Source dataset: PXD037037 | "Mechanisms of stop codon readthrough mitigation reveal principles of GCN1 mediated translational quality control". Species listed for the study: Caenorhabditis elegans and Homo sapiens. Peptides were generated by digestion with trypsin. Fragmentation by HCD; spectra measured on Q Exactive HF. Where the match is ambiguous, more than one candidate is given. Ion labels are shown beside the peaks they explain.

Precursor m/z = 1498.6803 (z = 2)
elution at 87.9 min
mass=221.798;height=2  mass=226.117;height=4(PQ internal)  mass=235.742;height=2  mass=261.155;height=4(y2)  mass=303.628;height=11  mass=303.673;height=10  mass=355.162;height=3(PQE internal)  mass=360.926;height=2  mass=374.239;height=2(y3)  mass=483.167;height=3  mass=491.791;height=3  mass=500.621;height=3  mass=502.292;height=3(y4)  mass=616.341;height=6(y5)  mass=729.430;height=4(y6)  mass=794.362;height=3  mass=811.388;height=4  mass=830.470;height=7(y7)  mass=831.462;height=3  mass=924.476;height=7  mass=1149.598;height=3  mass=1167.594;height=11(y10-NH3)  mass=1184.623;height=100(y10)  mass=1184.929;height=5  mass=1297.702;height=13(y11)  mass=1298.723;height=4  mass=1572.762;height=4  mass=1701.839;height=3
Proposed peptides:
1. VEM[Oxidation]GTSSQNDVDM[Oxidation]SWIPQETLNQINK (90%)
PTMs: oxidation on M3 and oxidation on M13
Monoisotopic mass: 2995.3539 Da
Precursor error: -2.6 ppm
Bonds covered: 8 of 25
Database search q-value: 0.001
Precursor neutral mass: 2995.346 Da